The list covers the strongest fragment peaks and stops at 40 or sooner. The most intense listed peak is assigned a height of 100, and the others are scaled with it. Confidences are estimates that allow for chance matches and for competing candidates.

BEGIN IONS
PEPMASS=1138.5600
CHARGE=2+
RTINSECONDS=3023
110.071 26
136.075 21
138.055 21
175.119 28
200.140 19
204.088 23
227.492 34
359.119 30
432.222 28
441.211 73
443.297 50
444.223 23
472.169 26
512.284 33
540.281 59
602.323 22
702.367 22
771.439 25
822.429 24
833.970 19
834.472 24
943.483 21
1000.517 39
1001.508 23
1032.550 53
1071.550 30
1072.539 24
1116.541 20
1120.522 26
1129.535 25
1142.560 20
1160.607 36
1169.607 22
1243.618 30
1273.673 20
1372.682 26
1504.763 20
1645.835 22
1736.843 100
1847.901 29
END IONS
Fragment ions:
mz,ion
1736.843,y15
441.211,b4
540.281,b5
1160.607,b11-NH3
1273.673,b12-NH3
702.367,b13-H2O++
512.284,a5
1129.535,precursor-H2O++
110.071,imm(H)
Shortlist:
1. TTTHVPLELGQIMDSETFEK, 60%
2. other, 40%

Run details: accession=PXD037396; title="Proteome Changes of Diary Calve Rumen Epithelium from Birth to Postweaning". Organism(s): Bos taurus. The proteins were cleaved with trypsin. Note that the data were acquired on Q Exactive HF with HCD fragmentation.